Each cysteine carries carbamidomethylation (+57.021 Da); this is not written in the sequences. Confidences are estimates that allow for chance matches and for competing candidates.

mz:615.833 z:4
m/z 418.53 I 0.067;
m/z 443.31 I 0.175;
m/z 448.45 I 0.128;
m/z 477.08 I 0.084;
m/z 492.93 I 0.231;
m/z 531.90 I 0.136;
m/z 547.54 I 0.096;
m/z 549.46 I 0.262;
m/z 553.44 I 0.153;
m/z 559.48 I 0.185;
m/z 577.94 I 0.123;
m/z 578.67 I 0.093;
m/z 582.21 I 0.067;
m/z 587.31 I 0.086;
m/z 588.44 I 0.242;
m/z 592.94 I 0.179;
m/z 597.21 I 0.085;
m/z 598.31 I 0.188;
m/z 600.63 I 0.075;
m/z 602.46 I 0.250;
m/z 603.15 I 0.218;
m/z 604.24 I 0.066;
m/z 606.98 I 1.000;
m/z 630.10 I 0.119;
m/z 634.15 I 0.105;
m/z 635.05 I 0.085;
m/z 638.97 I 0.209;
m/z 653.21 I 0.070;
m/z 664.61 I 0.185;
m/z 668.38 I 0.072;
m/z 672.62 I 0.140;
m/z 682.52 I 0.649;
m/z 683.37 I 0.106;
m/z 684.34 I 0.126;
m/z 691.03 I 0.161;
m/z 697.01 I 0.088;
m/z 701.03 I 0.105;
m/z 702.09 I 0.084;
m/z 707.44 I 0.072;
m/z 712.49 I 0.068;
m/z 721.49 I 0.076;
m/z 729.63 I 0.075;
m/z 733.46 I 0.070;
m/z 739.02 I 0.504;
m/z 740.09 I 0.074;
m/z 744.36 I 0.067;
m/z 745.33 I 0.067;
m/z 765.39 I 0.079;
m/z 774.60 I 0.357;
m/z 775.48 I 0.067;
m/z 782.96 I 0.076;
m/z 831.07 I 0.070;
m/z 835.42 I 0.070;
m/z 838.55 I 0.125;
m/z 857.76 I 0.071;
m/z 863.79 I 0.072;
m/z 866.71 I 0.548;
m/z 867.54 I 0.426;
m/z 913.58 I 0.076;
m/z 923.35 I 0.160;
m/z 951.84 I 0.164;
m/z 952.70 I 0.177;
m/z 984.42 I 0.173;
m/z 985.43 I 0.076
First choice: IDINDLTQALSTLQVPQTPGHAK (secure)
Elemental formula: C107H178N30O36
Monoisotopic mass: 2459.3020 Da
Intensity explained: 30%
Backbone bonds with an ion: 9 of 22
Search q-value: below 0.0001
From protein: Calcium-binding mitochondrial carrier protein SCaMC-2 (CGI_10017741, K1QR48)
Residues: 32-54
Order not fixed by the main ion series: I1-L6, Q14-V15, P16-K23
Assigned peaks:
835.42 → y8
531.90 → y10(2+)
588.44 → y11(2+)
638.97 → y12(2+)
682.52 → y13(2+)
739.02 → y14(2+)
774.60 → y15(2+)
838.55 → y16(2+)
684.34 → b6
913.58 → b8
984.42 → b9
592.94 → b11(2+)
691.03 → b13-H2O(2+)
985.43 → b9 M+1

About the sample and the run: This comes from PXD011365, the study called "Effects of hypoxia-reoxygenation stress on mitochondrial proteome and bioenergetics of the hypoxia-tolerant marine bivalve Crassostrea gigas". The sample was taken from Magallana gigas. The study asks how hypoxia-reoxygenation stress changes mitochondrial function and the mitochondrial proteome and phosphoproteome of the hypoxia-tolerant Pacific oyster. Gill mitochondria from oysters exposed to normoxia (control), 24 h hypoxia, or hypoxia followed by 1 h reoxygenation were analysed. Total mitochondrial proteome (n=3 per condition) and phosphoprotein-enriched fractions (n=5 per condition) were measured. enzyme=trypsin. Expect fragment mass errors of up to 0.5 m/z.